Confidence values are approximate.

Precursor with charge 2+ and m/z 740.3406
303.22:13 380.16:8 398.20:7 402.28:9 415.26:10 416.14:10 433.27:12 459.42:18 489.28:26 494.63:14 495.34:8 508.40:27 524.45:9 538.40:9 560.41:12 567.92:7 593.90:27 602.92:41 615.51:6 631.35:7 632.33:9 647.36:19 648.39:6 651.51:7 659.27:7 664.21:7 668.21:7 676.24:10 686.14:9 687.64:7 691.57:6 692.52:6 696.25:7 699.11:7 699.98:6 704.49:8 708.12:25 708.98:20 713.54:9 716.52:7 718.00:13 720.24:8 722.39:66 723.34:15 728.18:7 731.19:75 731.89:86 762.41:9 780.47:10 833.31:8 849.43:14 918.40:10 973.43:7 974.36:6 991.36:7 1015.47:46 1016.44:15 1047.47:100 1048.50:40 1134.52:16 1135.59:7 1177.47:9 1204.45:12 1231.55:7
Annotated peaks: 303.22 y2, 402.28 y3, 489.28 y4, 560.41 y5, 647.36 y6, 762.41 y7, 849.43 y8, 1047.47 y10, 524.45 y10^2, 1134.52 y11, 567.92 y11^2, 433.27 b5, 631.35 b7, 833.31 b9, 991.36 b11, 1177.47 b13, 1231.55 y12-NH3, 659.27 y13-H2O^2, 415.26 b5-H2O, 416.14 b5-NH3, 973.43 b11-H2O, 731.19 precursor-H2O^2, 648.39 y6 isotope, 1048.50 y10 isotope, 1135.59 y11 isotope
Shortlist:
- SGSNSPTSDSASVQR, probability 0.99
Modified residues: none
Chemical formula: C56H94N20O27
Calculated monoisotopic mass: 1478.6597 Da
Mass error: +4.7 ppm
Matched intensity: 42%
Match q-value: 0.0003
Neutral mass: 1478.667 Da

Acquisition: Sample details: run type: standard; material: synthetic tryptic peptide pool. Tandem mass spectra were obtained on Orbitrap Fusion ETD by means of CID fragmentation. Fragments were measured at unit resolution, so match them within 0.5 m/z. The peptides are synthetic standards.